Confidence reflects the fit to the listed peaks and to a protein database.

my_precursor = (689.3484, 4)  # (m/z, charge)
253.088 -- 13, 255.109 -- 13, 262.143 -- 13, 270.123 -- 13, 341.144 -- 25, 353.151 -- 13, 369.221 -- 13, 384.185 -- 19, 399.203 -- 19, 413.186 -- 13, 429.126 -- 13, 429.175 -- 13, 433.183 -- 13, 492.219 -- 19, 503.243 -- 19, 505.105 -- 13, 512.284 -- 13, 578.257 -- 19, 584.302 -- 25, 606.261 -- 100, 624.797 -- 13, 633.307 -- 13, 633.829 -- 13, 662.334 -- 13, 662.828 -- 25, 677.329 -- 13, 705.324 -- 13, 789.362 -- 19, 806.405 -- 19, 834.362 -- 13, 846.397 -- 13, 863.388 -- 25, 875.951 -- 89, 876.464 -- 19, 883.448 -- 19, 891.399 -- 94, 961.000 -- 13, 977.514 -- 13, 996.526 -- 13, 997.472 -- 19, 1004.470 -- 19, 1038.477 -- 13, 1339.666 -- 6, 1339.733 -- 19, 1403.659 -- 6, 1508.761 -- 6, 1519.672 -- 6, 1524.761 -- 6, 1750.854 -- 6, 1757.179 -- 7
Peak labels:
- 253.088: internal HD
- 255.109: b2-NH3
- 262.143: y2
- 341.144: internal PEN
- 399.203: y3
- 492.219: b4
- 512.284: y4
- 584.302: y15+++
- 606.261: b5
- 677.329: a6
- 705.324: b6
- 834.362: b7
- 863.388: a8
- 875.951: y15++
- 876.464: y15++ isotope
- 883.448: y7
- 891.399: b8
- 961.000: y17++
- 996.526: y8
- 1004.470: b9
- 1339.733: y11
- 1524.761: y13
- 1750.854: y15
Matches:
  RDGYNVEGLPENAETLIEEIIHDK (99%)
Formula: C119H188N32O43
Monoisotopic mass: 2753.3508 Da
Precursor mass error: +5.0 ppm
Share of listed intensity explained: 62%
Bond coverage: 13 of 23
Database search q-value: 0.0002

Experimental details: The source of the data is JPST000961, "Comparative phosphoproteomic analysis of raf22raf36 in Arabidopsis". organism=Arabidopsis thaliana. The study examines how the Raf-like kinases Raf36 and Raf22, which act downstream of SnRK2 kinases, shape abscisic acid (ABA) signalling in Arabidopsis. Phosphoproteomes of wild-type and raf22raf36-1 double mutant plants were compared to find proteins phosphorylated downstream of these kinases. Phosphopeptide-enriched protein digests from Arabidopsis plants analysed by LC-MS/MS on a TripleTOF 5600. The protease used was trypsin. These spectra were measured on TripleTOF 5600.